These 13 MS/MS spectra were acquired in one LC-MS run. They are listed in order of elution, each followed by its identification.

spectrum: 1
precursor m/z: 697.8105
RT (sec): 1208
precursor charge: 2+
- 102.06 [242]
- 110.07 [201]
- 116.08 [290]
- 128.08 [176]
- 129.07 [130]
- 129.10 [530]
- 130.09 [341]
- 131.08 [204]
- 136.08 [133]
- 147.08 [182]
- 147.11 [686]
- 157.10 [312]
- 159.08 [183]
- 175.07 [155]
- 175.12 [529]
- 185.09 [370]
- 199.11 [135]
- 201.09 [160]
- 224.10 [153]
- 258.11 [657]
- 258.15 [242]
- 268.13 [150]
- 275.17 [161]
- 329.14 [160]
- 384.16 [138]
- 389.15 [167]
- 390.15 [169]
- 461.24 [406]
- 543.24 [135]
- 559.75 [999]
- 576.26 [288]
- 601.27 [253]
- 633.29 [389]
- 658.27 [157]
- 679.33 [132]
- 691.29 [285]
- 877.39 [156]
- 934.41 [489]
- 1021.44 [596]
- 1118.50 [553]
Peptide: SSTPSGSVDDGEQK picked at isotope +1
Confidence: high
Competing matches: n/a
Share of listed intensity explained: 70%
Order taken from the database: S7-V8, G11-E12
Marked peaks:
  559.75 y11++
  147.11 y1
  258.11 b3-H2O
  1021.44 y10
  1118.50 y11
  129.10 y1-H2O
  934.41 y9
  461.24 y4
  185.09 int PS
  130.09 y1-NH3
  157.10 int PS-CO
  576.26 y5
  691.29 y6
  601.27 y12-H2O++
  102.06 E immonium
  258.15 y2-NH3
  147.08 a2
  275.17 y2
  329.14 int PSGS
  877.39 y8
  175.07 b2
  199.11 int TP

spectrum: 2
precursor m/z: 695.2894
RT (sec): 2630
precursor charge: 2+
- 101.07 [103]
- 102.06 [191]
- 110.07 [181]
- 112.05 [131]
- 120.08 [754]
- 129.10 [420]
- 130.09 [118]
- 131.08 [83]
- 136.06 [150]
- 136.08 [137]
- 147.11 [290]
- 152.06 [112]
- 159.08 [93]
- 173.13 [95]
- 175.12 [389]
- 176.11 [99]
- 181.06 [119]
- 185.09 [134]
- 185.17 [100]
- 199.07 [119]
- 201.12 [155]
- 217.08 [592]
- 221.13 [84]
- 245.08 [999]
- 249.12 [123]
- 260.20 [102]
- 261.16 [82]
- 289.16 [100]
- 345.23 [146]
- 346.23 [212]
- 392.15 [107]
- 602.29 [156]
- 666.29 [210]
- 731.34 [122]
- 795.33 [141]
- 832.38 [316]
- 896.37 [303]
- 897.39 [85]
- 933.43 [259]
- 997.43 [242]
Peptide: DEFTTETM[+15.9949]ENR picked at isotope +1
Confidence: high
Competing matches: n/a
Share of listed intensity explained: 59%
Protein's organism: Caenorhabditis elegans
Order taken from the database: D1-E2, T7-E9
Marked peaks:
  245.08 b2
  120.08 F immonium
  217.08 a2
  175.12 y1
  832.38 y7-CH4SO
  896.37 y7
  933.43 y8-CH4SO
  997.43 y8
  666.29 y5
  102.06 E immonium
  795.33 y6
  249.12 int FT
  731.34 y6-CH4SO
  392.15 b3
  289.16 y2
  221.13 int FT-CO

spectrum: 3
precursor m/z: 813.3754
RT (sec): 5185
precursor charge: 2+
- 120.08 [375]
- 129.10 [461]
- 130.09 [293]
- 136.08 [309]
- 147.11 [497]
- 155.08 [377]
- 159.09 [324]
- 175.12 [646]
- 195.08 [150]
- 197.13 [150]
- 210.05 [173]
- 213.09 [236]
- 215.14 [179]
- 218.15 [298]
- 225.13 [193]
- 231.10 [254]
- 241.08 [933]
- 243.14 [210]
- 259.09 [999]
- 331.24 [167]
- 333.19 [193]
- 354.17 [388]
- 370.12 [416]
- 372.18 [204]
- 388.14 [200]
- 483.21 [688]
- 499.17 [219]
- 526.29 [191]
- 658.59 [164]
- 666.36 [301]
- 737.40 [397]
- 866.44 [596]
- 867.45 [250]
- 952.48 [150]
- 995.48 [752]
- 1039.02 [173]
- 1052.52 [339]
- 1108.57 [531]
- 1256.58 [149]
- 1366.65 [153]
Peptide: EEEELEEANYTLR picked at isotope +1
Confidence: high
Competing matches: n/a
Share of listed intensity explained: 59%
Protein's organism: Caenorhabditis elegans
Order taken from the database: N9-L12
Marked peaks:
  259.09 b2
  241.08 b2-H2O
  995.48 y8
  175.12 y1
  866.44 y7
  1108.57 y9
  370.12 b3-H2O
  737.40 y6
  354.17 int EEL-H2O
  136.08 Y immonium
  666.36 y5
  231.10 a2
  499.17 b4-H2O
  243.14 int EL
  372.18 int EEL
  388.14 b3
  225.13 int EL-H2O
  215.14 int TL
  1366.65 y11
  197.13 int TL-H2O

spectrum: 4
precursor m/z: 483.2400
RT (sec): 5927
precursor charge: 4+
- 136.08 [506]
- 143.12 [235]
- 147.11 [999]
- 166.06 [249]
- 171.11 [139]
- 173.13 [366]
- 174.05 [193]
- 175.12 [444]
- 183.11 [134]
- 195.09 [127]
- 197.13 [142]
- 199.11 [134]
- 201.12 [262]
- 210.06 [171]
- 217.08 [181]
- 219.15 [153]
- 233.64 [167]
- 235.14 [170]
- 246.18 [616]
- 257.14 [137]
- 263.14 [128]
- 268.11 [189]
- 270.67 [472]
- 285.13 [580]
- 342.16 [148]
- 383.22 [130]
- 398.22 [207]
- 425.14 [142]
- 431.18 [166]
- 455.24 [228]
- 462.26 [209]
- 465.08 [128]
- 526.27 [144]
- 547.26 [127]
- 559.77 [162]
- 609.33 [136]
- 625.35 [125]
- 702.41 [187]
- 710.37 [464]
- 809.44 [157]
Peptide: LFHGLEDGDHVTFSEVK
Confidence: high
Competing matches: n/a
Share of listed intensity explained: 36%
Protein's organism: Caenorhabditis elegans
Order taken from the database: L1-H3, L5-D7, G8-H10, S14-E15
Marked peaks:
  147.11 y1
  246.18 y2
  710.37 y6
  455.24 b4
  462.26 y4
  398.22 b3
  559.77 y10++
  809.44 y7
  342.16 int FHG
  425.14 int DGDH
  609.33 y5

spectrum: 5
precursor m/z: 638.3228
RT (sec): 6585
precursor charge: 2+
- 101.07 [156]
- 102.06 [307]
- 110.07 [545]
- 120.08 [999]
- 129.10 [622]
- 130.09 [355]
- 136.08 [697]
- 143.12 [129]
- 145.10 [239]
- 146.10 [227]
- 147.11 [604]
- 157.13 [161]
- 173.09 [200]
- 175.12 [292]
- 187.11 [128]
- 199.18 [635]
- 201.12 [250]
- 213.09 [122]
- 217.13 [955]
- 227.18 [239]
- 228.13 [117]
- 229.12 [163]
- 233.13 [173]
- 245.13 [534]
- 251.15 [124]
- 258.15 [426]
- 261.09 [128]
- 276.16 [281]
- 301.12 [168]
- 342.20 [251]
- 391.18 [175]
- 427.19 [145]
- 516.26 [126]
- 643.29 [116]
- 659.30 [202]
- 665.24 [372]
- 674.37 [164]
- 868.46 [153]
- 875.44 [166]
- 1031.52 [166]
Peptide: [+26.0157]-FAYGHGLIDEK
Confidence: fairly high
Competing matches: n/a
Share of listed intensity explained: 76%
Protein's organism: Caenorhabditis elegans
Order taken from the database: F1-A2, G4-H5
Marked peaks:
  120.08 F immonium
  217.13 a2
  136.08 Y immonium
  199.18 int LI-CO
  129.10 y1-H2O
  147.11 y1
  110.07 H immonium
  245.13 b2
  258.15 y2-H2O
  130.09 y1-NH3
  102.06 E immonium
  276.16 y2
  342.20 int LID
  201.12 int ID-CO
  227.18 int LI
  146.10 a1
  659.30 b6
  391.18 y3
  1031.52 y9
  674.37 y6
  229.12 int ID
  868.46 y8
  516.26 y9++

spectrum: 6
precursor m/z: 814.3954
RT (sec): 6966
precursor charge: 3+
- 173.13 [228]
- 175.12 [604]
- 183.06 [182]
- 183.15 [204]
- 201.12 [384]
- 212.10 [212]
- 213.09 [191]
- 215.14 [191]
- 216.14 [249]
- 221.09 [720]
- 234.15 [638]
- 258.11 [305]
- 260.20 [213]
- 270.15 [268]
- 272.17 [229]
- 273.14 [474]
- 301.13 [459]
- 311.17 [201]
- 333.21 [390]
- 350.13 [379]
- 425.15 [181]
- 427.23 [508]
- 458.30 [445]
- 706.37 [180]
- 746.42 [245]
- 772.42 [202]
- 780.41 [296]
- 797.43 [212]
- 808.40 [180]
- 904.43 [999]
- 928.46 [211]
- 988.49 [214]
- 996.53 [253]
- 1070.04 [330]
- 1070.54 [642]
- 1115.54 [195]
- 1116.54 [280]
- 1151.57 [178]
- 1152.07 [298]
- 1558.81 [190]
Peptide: YGEAM[+15.9949]NSLFNTEAHLHYIVSK picked at isotope +1
Confidence: fairly high
Competing matches: n/a
Share of listed intensity explained: 29%
Protein's organism: Caenorhabditis elegans
Order taken from the database: Y1-G2, A4-L8, N10-L15, H16-I18, S20-K21
Marked peaks:
  221.09 b2
  234.15 y2
  333.21 y3
  350.13 b3
  258.11 int GEA
  216.14 y2-H2O
  746.42 y6
  928.46 y16-NH3++
  215.14 y4-NH3++
  1558.81 y13
  706.37 y12++

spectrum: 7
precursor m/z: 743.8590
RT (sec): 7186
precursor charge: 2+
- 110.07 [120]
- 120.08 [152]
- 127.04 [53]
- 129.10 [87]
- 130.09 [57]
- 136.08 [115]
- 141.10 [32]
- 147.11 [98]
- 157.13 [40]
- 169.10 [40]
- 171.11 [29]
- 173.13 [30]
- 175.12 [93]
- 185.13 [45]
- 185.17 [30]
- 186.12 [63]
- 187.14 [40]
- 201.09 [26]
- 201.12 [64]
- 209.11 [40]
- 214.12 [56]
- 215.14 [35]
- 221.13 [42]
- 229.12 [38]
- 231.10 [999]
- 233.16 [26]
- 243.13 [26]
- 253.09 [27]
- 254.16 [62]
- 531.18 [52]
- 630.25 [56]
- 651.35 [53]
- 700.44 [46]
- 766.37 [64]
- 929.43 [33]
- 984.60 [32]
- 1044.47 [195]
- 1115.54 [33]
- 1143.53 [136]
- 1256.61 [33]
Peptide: ALSELHDYDVIPD
Confidence: high
Competing matches: n/a
Share of listed intensity explained: 64%
Protein's organism: Caenorhabditis elegans
Order taken from the database: A1-L2, S3-H6, P12-D13
Marked peaks:
  231.10 y2
  1044.47 b9
  1143.53 b10
  110.07 H immonium
  136.08 Y immonium
  201.12 int LS
  766.37 b7
  651.35 b6
  531.18 int HDYD
  185.13 b2
  157.13 a2
  215.14 int EL-CO
  929.43 b8
  1256.61 b11
  1115.54 a10
  173.13 int LS-CO
  253.09 int HD
  243.13 int EL

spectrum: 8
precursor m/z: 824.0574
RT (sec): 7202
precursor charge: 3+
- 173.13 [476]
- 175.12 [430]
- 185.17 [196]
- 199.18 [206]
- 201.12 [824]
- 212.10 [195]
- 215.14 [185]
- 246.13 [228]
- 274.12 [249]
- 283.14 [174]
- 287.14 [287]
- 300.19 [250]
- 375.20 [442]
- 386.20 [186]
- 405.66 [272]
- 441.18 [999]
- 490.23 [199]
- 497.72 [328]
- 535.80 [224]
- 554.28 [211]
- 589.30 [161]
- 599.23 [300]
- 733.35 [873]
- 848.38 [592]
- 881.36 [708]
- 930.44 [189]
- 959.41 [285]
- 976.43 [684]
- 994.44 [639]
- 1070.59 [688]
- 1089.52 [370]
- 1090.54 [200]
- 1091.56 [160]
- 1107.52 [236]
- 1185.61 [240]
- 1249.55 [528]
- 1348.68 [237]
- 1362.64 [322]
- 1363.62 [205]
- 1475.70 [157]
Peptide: AHM[+15.9949]ENPNAIILC[+57.0215]IQDGSVDAER picked at isotope +1
Confidence: fairly high
Competing matches: n/a
Share of listed intensity explained: 69%
Protein's organism: Caenorhabditis elegans
Order taken from the database: A1-N5, P6-N7, G16-S17, A20-E21
Marked peaks:
  441.18 b8++
  733.35 y7
  881.36 b8
  976.43 y9
  994.44 b9
  848.38 y8
  1249.55 y11
  375.20 y3
  175.12 y1
  1089.52 y10
  497.72 b9++
  1362.64 y12
  599.23 b5
  287.14 y2-NH3
  959.41 y9-NH3
  405.66 b7++
  274.12 int LC[+57.0215]
  1107.52 b10
  246.13 int LC[+57.0215]-CO
  1363.62 b12-NH3
  490.23 y4
  212.10 int NP
  930.44 b9-CH4SO
  283.14 int PNA
  589.30 y5

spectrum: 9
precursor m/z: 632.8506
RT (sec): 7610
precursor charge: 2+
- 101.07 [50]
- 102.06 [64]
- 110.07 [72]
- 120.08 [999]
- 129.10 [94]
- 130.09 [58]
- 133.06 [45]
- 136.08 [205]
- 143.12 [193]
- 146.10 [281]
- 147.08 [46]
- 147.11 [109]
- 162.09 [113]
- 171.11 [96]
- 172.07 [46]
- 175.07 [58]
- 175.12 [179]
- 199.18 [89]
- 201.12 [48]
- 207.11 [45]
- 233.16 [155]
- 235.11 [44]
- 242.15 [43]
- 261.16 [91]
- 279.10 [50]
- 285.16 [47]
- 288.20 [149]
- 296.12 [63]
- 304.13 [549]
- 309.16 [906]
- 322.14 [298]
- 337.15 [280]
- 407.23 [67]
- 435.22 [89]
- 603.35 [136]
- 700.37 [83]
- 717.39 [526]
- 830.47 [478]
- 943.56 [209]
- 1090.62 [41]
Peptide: SSFLINSVELR
Confidence: high
Competing matches: n/a
Share of listed intensity explained: 60%
Protein's organism: Caenorhabditis elegans
Order taken from the database: S7-E9
Marked peaks:
  120.08 F immonium
  304.13 b3-H2O
  717.39 y6
  830.47 y7
  322.14 b3
  943.56 y8
  175.12 y1
  233.16 int FL-CO
  288.20 y2
  603.35 y5
  261.16 int FL
  435.22 b4
  700.37 y6-NH3
  407.23 y7-NH3++
  102.06 E immonium
  175.07 b2
  147.08 a2
  207.11 int SF-CO
  235.11 int SF
  1090.62 y9

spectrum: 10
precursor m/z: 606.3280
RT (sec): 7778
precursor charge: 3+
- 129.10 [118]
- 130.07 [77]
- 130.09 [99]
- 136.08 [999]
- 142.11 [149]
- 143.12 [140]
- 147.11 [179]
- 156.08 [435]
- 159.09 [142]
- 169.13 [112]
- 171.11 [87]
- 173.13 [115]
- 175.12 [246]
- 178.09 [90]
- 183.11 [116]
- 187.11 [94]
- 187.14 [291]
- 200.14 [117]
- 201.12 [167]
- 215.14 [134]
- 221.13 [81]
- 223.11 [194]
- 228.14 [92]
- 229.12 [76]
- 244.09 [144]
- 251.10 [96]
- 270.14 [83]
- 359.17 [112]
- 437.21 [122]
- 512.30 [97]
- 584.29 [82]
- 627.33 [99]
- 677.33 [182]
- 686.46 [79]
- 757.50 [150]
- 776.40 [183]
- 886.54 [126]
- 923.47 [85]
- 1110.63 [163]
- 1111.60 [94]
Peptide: YSLNEVSHEAAITLIR picked at isotope +1
Confidence: fairly high
Competing matches: n/a
Share of listed intensity explained: 34%
Protein's organism: Caenorhabditis elegans
Order taken from the database: Y1-S2, L3-V6, A11-I15
Marked peaks:
  136.08 Y immonium
  175.12 y1
  223.11 a2
  1110.63 y10
  757.50 y7
  886.54 y8
  512.30 y9++
  251.10 b2
  686.46 y6

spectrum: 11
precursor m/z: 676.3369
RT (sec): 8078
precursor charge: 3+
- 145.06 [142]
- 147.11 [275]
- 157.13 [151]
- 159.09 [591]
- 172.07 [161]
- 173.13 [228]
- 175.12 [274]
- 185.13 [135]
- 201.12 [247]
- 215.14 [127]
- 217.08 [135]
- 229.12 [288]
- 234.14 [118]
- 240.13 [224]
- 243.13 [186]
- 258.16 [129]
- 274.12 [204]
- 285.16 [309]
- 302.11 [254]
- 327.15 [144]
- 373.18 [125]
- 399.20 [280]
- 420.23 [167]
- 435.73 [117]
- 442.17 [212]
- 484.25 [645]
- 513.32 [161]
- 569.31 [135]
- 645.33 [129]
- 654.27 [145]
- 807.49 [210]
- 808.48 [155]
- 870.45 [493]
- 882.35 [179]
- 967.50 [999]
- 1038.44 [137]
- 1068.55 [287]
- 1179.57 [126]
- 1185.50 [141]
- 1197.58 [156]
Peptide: GSIDWSAIETPPQFVHDK
Confidence: high
Competing matches: n/a
Share of listed intensity explained: 70%
Protein's organism: Caenorhabditis elegans
Order taken from the database: G1-S2, I3-D4, W5-I8, P12-Q13, F14-V15, H16-D17
Marked peaks:
  967.50 y8
  484.25 y8++
  159.09 W immonium
  870.45 y7
  229.12 int ID
  1068.55 y9
  399.20 y3
  147.11 y1
  302.11 int DW
  201.12 int SI
  173.13 int SI-CO
  240.13 b3-H2O
  274.12 int WS
  243.13 int IE
  1197.58 y10
  157.13 int AI-CO
  145.06 b2
  185.13 int AI
  569.31 int PPQFV
  645.33 y5
  215.14 int IE-CO
  1179.57 y10-H2O
  373.18 b4
  435.73 y7++

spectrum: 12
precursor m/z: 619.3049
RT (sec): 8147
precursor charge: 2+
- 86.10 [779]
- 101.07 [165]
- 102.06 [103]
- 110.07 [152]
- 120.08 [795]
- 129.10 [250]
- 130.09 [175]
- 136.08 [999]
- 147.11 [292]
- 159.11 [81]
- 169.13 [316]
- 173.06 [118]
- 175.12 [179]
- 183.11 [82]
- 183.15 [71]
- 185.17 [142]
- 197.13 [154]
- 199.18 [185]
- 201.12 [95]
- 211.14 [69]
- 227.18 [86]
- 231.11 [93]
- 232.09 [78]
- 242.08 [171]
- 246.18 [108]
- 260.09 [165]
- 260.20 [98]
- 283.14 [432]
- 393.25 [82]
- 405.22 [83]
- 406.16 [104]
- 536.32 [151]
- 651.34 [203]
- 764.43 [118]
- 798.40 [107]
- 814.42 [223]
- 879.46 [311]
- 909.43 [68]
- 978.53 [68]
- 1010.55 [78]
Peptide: YFQFEEFVK picked at isotope +1
Confidence: fairly high
Competing matches: n/a
Share of listed intensity explained: 46%
Protein's organism: Caenorhabditis elegans
Order taken from the database: Y1-Q3, F4-E6
Marked peaks:
  136.08 Y immonium
  120.08 F immonium
  283.14 a2
  147.11 y1
  129.10 y1-H2O
  130.09 y1-NH3
  101.07 Q immonium
  246.18 y2
  798.40 y6
  406.16 int FEE
  102.06 E immonium
  393.25 y3
  909.43 y7-NH3

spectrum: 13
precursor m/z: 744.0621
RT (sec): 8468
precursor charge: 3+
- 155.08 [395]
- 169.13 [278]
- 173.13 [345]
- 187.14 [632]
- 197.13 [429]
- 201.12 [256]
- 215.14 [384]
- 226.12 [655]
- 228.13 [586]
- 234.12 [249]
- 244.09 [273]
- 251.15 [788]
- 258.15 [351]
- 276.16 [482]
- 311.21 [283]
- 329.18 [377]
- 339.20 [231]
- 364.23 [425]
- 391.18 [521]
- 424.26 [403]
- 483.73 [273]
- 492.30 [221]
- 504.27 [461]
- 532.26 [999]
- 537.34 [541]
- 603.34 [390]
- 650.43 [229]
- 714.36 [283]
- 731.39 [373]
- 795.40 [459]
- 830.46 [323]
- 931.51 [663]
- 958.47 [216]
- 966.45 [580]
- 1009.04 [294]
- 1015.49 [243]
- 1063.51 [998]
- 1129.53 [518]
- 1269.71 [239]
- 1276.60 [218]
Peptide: PVLNILETSVTPPTYNETNK
Confidence: fairly high
Competing matches: n/a
Share of listed intensity explained: 28%
Protein's organism: Caenorhabditis elegans
Order taken from the database: P1-V2, L3-N4, E7-T11, P13-K20
Marked peaks:
  532.26 y9++
  1063.51 y9
  966.45 y8
  537.34 b5
  197.13 b2
  424.26 b4
  169.13 a2
  483.73 y8++
  650.43 b6

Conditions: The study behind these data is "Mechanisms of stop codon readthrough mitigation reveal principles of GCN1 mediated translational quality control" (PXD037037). The study covers Caenorhabditis elegans and Homo sapiens. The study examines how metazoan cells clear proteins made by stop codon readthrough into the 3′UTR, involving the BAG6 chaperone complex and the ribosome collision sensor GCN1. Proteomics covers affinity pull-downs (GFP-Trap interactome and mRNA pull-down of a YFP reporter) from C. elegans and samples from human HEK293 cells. Digested with trypsin. Instrument: Q Exactive HF (fragmentation by HCD).